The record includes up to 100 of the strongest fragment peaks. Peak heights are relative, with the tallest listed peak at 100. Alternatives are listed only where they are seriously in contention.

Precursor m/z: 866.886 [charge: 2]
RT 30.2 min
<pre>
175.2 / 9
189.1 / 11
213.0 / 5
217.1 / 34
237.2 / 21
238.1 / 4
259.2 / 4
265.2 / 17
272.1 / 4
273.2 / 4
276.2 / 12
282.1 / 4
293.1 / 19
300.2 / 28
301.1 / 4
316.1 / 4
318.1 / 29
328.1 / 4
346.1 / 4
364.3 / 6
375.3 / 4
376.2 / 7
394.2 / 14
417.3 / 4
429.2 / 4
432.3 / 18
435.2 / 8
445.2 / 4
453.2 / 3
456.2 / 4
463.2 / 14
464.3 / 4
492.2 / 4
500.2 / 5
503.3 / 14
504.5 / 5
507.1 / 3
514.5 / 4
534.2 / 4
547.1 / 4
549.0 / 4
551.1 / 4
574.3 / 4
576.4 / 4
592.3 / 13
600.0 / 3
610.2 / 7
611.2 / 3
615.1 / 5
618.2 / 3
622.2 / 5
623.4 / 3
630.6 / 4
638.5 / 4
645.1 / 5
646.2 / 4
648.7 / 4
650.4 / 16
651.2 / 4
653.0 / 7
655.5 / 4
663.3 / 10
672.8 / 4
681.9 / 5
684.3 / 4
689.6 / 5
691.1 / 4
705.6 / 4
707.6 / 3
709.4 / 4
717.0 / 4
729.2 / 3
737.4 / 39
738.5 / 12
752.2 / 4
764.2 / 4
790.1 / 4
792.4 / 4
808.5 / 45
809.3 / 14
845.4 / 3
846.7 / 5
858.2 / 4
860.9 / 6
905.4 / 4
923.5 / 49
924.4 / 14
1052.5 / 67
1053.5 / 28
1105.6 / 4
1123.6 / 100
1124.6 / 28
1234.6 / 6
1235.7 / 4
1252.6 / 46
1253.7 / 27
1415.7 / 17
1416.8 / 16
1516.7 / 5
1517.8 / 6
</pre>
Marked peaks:
  175.2 y1
  189.1 a2
  217.1 b2
  259.2 y2-NH3
  276.2 y2
  300.2 b3-H2O
  318.1 b3
  375.3 y3
  432.3 y4
  453.2 a4
  463.2 b4-H2O
  464.3 b4-H2O isotope
  503.3 y5
  504.5 y5 isotope
  592.3 b5-H2O
  610.2 b5
  611.2 b5 isotope
  650.4 y6
  663.3 b6-H2O
  737.4 y7
  738.5 y7 isotope
  792.4 b7-H2O
  808.5 y8
  809.3 y8 isotope
  905.4 y9-H2O
  923.5 y9
  924.4 y9 isotope
  1052.5 y10
  1053.5 y10 isotope
  1105.6 y11-H2O
  1123.6 y11
  1124.6 y11 isotope
  1234.6 y12-H2O
  1235.7 y12-H2O isotope
  1252.6 y12
  1253.7 y12 isotope
  1415.7 y13
  1416.8 y13 isotope
  1516.7 y14
Match: SETYEAEDASFAGVTR (confidence 0.99)
Modifications: none; Formula: C73H109N19O30; Calculated monoisotopic mass: 1731.7588 Da; Backbone bonds with an ion: 14 of 15; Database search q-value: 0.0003

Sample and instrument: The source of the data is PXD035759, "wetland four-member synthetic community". Recorded for this sample: organism: Ruminiclostridium cellulolyticum + Desulfovibrio vulgaris + Methanospirillum hungatei + Methanosaeta concilii; strain: H10 + Hildenborough + JF-1 + GP6; material: cells (quad-culture cell pellet); medium: modified VM medium with 10 g/L cellulose. Protein digestion was performed with trypsin. These are HCD spectra acquired on LTQ Orbitrap Elite. Expect fragment mass errors of up to 0.5 m/z.